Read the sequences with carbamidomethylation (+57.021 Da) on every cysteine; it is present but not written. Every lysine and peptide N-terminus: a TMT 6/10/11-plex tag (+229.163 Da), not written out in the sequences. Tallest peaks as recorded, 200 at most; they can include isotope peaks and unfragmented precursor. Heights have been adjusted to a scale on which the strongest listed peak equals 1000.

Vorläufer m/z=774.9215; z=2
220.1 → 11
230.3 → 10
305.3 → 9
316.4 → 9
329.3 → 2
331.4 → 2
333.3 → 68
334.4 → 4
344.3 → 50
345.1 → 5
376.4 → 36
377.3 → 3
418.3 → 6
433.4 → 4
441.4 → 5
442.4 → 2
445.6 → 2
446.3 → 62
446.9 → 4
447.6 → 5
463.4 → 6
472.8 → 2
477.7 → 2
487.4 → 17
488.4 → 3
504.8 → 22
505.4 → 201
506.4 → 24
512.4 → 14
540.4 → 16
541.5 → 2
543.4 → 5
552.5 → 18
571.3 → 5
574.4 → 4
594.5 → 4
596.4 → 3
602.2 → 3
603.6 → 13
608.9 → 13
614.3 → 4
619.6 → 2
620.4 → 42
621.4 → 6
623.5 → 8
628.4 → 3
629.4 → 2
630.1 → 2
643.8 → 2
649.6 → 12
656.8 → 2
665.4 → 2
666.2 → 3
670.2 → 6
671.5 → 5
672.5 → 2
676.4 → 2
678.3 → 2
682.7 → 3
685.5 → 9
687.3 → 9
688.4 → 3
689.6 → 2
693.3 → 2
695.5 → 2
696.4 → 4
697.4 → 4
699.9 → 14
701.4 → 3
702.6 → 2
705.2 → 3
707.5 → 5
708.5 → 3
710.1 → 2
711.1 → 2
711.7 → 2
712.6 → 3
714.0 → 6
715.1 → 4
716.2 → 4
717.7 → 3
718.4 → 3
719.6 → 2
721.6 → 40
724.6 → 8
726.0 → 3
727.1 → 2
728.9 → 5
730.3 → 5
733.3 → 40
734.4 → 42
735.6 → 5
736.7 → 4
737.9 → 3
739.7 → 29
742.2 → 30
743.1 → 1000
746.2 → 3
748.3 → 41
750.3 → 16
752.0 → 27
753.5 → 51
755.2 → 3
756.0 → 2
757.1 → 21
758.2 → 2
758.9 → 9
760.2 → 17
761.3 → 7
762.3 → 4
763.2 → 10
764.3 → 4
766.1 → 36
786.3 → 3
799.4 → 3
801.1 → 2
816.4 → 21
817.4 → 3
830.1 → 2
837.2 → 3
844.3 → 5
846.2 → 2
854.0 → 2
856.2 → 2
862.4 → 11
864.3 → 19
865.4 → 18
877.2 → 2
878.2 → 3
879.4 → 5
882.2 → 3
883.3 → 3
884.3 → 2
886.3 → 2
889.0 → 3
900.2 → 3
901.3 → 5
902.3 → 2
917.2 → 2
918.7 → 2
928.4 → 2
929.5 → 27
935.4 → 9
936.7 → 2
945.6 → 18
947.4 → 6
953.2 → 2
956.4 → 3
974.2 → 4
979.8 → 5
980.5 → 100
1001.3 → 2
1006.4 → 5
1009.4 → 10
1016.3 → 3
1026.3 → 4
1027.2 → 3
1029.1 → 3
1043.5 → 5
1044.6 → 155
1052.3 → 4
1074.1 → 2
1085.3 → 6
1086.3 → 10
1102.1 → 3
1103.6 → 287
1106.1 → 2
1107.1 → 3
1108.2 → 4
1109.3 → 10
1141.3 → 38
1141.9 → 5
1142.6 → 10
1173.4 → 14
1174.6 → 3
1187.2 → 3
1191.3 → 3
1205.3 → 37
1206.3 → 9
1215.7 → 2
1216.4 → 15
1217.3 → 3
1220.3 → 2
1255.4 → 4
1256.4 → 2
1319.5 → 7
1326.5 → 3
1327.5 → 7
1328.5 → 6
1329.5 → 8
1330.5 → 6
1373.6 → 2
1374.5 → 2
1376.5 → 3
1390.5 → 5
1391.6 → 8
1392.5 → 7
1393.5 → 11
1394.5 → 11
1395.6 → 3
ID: NPVM[Oxidation]ELN[Deamidated]EK (0.99)
Modifications: oxidation on M4 and deamidation on N7
Precursor error: +0.9 ppm
Bond coverage: 5 of 8
Marked peaks: y2 505.4, b7 1044.6, b1 344.3, y3 620.4, precursor-H2O^2+ 766.1, y1 376.4, b6 929.5, y2 M+1 506.4, b5 816.4, y3 M+1 621.4, b5 M+1 817.4, y1 M+1 377.3

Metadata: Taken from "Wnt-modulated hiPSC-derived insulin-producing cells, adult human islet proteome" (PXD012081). Species of origin: Homo sapiens. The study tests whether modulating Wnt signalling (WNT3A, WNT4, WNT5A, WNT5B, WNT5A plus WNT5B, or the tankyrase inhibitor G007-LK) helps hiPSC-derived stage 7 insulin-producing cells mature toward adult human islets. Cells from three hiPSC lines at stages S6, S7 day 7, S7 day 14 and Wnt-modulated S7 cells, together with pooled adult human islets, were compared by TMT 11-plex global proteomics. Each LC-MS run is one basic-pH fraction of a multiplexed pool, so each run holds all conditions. Recorded for this sample: run type: fraction series; material: hiPSC-derived pancreatic endocrine cells and adult pancreatic islets (mixed in TMT pool); extract: basic pH reversed-phase peptide fraction. Proteolysis: trypsin. These are CID spectra acquired on Orbitrap Fusion. Fragment m/z values are accurate only to about 0.5.